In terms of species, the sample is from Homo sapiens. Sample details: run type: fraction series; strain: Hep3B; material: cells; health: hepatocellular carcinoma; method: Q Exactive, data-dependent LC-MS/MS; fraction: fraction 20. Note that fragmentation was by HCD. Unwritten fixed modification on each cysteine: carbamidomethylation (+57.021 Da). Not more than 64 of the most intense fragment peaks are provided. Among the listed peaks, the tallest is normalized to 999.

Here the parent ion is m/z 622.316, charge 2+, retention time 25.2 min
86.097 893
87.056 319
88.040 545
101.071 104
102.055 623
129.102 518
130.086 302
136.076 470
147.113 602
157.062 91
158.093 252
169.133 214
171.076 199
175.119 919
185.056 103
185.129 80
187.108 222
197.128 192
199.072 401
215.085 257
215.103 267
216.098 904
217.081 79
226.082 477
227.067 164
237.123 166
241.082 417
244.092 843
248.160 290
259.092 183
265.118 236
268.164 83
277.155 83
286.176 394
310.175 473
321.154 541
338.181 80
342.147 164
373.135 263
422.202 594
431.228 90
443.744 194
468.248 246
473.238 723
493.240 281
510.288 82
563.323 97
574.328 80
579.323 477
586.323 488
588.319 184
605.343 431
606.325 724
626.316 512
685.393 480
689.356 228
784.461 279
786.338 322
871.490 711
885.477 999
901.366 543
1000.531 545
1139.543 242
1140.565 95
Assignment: NEESVVIYYK [secure, 99%]
PTMs: none | Molecular formula: C57H86N12O19 | Theoretical neutral mass: 1242.6132 Da | Protein: Exosome RNA helicase MTR4 (MTREX, P42285) | Order not shown by the fragments: N1-E2
Peak identities: {"86.10": "L/I immonium", "87.06": "a1", "102.06": "E immonium", "129.10": "y1-H2O", "130.09": "y1-NH3", "136.08": "Y immonium", "147.11": "y1", "216.10": "a2", "226.08": "b2-H2O", "227.07": "b2-NH3", "244.09": "b2", "268.16": "internal-SVV-H2O", "286.18": "internal-SVV", "310.18": "y2", "373.14": "b3", "473.24": "y3", "586.32": "y4", "685.39": "y5", "784.46": "y6", "871.49": "y7", "1000.53": "y8"}